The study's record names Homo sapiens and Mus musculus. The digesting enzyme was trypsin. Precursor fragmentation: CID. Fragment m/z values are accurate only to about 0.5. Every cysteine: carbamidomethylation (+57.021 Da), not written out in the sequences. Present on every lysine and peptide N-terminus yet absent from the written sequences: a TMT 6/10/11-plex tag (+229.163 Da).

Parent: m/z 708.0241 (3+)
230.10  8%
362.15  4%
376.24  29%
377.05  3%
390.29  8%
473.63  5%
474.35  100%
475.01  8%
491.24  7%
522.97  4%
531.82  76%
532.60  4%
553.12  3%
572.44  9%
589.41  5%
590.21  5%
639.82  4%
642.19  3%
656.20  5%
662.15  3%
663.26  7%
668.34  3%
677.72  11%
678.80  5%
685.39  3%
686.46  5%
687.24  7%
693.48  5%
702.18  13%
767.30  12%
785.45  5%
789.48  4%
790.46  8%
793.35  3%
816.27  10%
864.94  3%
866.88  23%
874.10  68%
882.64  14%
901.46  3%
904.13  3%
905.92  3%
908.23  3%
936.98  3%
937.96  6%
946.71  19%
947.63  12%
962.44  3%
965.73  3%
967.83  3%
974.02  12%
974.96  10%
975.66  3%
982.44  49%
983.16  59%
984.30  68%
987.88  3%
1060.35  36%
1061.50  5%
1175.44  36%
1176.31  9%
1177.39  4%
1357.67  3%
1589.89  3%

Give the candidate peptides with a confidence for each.
CYCMTDDKVDK - 0.95

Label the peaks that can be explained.
474.35: y4^2, 531.82: y5^2, 874.10: b10^2, 1175.44: b7, 1060.35: b6, 376.24: y1, 866.88: y10^2, 702.18: precursor-18^3, 767.30: b8^2, 947.63: y4, 816.27: b9^2 or a4, 572.44: y3-18 or y10-18^3, 1176.31: b7 isotope, 390.29: b1, 491.24: y2, 589.41: y6^2, 785.45: y9^2, 1061.50: b6 isotope, 522.97: y5-18^2, 639.82: y7^2, 362.15: a1, 553.12: b2, 685.39: a3, 377.05: y1 isotope, 864.94: b10-18^2

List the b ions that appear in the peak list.
b1, b2, b6, b7, b8 and b10.

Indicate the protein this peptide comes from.
Ankyrin-1 (ANK1, P16157, Homo sapiens), residues 1258 to 1268 (not unique: other genes encoding it, 1).

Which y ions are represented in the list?
y1, y2, y4, y5, y6, y7, y9 and y10.